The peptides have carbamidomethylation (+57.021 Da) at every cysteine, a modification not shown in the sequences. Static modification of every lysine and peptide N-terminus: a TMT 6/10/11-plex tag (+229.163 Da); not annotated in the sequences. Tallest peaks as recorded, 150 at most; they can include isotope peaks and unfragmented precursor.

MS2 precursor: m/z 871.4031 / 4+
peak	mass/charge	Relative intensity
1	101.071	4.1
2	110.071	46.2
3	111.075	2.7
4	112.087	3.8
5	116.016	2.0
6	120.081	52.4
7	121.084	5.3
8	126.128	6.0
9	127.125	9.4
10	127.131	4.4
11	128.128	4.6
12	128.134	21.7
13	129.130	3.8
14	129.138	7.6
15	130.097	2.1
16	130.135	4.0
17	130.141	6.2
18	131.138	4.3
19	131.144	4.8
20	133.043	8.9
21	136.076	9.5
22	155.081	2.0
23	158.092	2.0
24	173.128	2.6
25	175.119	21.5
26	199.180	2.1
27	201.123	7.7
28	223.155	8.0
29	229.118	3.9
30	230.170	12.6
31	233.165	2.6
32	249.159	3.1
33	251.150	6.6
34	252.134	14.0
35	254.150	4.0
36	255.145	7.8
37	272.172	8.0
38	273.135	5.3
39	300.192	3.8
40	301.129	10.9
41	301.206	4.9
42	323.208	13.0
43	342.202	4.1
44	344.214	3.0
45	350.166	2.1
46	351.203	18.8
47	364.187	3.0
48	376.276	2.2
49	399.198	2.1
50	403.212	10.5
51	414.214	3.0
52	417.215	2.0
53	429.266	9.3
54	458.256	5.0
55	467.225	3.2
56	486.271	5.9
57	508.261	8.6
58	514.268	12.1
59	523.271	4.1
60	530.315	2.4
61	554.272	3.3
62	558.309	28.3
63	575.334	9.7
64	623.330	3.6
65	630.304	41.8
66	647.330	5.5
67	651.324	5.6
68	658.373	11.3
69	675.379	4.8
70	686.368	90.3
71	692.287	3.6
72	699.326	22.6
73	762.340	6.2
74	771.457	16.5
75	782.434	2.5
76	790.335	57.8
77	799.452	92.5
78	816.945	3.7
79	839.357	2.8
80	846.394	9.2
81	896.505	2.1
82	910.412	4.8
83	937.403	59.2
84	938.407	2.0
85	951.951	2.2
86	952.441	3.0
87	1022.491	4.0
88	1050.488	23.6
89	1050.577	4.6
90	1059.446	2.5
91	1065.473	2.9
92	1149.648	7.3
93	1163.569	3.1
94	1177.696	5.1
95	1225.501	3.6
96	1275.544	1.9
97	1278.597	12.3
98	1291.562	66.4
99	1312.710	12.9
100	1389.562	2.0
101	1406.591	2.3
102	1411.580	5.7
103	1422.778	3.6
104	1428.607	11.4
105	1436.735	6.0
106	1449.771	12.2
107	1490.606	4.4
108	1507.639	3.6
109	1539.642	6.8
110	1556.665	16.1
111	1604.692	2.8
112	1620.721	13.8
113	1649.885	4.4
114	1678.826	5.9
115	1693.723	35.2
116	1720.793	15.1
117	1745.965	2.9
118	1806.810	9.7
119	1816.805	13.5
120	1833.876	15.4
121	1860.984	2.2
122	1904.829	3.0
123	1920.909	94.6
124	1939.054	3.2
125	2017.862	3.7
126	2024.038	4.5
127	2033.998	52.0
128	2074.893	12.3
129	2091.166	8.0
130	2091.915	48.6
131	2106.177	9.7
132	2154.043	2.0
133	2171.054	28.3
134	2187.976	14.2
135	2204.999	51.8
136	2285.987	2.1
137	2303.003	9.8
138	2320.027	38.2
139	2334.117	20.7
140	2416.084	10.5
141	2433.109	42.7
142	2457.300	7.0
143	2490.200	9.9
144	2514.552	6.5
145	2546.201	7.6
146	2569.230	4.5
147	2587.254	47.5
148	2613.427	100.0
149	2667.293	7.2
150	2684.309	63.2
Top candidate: NNGDCFILDLGNNIHQWCGSNSNRYER
Estimated confidence: 99%
Modified residues: only the fixed ones
Formula: C143[13C]4H221N46[15N]O48S2
Monoisotopic mass: 3481.5843 Da
Error: -0.3 ppm
Matched intensity: 40%
From protein: Gelsolin (GSN, P06396)
Cleavage: one end was not made by the enzyme
Residues the ladder does not order: G3-D4, G11-N13, W17-N23, Y25-E26
Annotated peaks:
- imm. Q, 101.07
- imm. H, 110.07
- imm. H 13C, 111.08
- imm. R-NH3, 112.09
- imm. F, 120.08
- imm. F 13C, 121.08
- reporter, 126.13
- reporter, 127.13
- reporter, 127.13
- reporter, 128.13
- reporter, 128.13
- reporter, 129.13
- reporter, 129.14
- reporter, 130.14
- reporter, 130.14
- reporter, 131.14
- reporter, 131.14
- imm. C(cam), 133.04
- imm. Y, 136.08
- y1-NH3, 158.09
- y1, 175.12
- cleaved tag, 230.17
- int. ILD, 342.20
- b1, 344.21
- int. LGNN, 399.20
- b2, 458.26
- y3, 467.23
- y4, 623.33
- b4, 630.30
- a5, 762.34
- b5, 790.34
- b6, 937.40
- b6 13C, 938.41
- a7, 1022.49
- b7, 1050.49
- y9-NH3, 1065.47
- b8, 1163.57
- y10-NH3, 1225.50
- b9, 1278.60
- y11-NH3, 1411.58
- y11, 1428.61
- y12-NH3, 1539.64
- y12, 1556.67
- y13, 1693.72
- y14, 1806.81
- y16-NH3, 2017.86
- y17-NH3, 2074.89
- y17, 2091.92
- y18-NH3, 2187.98
- y18, 2205.00
- y19-NH3, 2303.00
- y19, 2320.03
- y20-NH3, 2416.08
- y20, 2433.11
- y21, 2546.20

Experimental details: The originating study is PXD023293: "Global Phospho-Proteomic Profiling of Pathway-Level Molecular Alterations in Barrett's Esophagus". Species: Homo sapiens. The peptides come from proteins digested with trypsin. MS used: Q Exactive HF-X. Peaks come from MaxQuant's processed lists, in which most multiply charged fragments are given as 1+.